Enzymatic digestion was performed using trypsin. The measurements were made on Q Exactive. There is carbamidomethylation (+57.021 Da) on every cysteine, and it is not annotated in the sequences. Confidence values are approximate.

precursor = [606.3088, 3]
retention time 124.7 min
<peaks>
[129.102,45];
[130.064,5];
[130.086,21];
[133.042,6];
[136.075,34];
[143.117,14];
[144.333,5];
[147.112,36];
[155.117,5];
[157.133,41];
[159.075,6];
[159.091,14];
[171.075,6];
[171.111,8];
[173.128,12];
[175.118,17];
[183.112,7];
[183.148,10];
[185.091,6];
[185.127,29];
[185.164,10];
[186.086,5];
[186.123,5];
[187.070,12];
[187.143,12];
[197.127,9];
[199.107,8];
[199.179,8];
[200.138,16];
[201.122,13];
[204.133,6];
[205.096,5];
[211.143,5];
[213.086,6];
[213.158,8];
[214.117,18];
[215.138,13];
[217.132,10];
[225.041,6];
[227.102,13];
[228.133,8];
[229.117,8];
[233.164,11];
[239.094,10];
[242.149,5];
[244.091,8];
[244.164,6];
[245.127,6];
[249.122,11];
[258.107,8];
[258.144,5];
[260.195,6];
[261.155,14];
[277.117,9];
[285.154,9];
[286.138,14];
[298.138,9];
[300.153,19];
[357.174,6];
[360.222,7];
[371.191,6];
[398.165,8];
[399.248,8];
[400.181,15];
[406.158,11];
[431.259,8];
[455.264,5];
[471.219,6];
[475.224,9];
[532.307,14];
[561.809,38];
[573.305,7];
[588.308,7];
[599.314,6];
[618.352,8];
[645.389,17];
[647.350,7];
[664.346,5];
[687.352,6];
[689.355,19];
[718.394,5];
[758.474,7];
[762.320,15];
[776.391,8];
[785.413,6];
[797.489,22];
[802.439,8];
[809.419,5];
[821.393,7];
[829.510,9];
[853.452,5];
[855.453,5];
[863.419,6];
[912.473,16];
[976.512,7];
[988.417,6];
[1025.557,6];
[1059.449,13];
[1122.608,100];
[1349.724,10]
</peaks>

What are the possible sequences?
KWDTCAPEAILTAVGGK - strong

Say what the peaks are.
ion	m/z
y(1)-H2O	129.102
y(1)-NH3	130.086
Imm-C(cam)	133.042
y(1)	147.112
Imm-W	159.091
y(2)-H2O	186.123
y(2)	204.133
y(6)-NH3²⁺	258.144
y(3)	261.155
y(4)	360.222
y(5)	431.259
y(6)	532.307
y(7)	645.389
y(8)	758.474
b(6)	762.320
y(9)	829.510
b(8)	988.417
b(9)	1059.449

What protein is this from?
3'(2'),5'-bisphosphate nucleotidase 1 (BPNT1, A0A671XM87), residues 273 to 289.

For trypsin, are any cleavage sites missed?
Uncut after K1; total 1.